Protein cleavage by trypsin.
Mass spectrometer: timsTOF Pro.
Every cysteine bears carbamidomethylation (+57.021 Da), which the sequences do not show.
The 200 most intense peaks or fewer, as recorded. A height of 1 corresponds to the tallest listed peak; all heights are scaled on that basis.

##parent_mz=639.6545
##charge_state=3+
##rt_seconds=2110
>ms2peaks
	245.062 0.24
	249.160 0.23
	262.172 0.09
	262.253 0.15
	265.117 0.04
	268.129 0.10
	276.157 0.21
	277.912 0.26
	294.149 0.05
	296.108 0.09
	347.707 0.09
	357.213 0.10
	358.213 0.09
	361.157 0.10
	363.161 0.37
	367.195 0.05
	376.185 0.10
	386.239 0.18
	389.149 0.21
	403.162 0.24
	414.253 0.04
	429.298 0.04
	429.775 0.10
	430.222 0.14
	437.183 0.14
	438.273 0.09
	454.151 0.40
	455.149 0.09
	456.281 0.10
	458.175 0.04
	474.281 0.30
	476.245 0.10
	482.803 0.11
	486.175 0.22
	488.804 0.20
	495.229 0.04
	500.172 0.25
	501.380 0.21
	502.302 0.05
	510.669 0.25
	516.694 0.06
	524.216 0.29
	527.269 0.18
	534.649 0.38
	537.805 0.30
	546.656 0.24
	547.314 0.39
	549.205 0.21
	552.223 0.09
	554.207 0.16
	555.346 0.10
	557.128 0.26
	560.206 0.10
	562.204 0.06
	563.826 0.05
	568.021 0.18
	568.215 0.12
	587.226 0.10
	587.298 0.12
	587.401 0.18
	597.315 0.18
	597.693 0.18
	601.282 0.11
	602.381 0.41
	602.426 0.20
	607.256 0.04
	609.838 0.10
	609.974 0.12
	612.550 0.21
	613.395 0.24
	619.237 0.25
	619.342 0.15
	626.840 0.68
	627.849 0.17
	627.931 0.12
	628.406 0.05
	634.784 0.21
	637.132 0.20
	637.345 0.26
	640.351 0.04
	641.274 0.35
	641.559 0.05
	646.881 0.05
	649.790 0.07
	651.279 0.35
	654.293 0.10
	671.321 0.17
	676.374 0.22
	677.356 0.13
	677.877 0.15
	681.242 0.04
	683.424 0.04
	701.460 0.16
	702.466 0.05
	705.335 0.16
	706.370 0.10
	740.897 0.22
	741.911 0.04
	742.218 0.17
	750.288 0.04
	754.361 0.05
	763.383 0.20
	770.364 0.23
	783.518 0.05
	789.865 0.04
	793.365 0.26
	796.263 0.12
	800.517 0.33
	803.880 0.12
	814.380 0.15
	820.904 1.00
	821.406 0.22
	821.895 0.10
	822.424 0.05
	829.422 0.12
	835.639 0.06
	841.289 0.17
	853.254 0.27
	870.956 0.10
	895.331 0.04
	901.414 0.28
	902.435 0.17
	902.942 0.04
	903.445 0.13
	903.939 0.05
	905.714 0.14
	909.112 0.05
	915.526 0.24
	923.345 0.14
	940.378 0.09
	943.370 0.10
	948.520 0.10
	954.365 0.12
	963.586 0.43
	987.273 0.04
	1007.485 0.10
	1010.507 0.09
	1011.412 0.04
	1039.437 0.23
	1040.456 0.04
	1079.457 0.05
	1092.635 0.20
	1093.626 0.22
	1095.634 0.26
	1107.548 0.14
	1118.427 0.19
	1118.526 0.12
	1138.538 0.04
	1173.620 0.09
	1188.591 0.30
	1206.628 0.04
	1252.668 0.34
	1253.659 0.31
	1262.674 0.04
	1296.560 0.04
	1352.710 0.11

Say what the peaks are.
ion	m/z
y5+	602.381
y6+ +V	701.460
y7+ +V	800.517
y8+ +Y	963.586
y9+ +E	1092.635
y10+ +C	1252.668
y10++	626.840
y11++ +V	676.374
y12++ +E	740.897
y13++ +C	820.904
y14++ +Y	902.435
b3+ +IYC	437.183
b7+	954.365
y4-H2O+	456.281
y9-H2O++	537.805
a2+	249.160
int. VKE	357.213
int. CEV	389.149
y6+ isotope	702.466
y13++ isotope	821.406
y14++ isotope	902.942

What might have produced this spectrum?
IYCEVCEYVVKEVVK (confidence 99%)

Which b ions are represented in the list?
b3 and b7.

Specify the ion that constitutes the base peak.
Peak at m/z 820.904, assigned y13++: the last 13 residues (CEVCEYVVKEVVK), charge 2+.

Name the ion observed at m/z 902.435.
The ion y14++ gives the peak at m/z 902.435; it corresponds to the last 14 residues (YCEVCEYVVKEVVK), charge 2+.

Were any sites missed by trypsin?
1, namely after K11.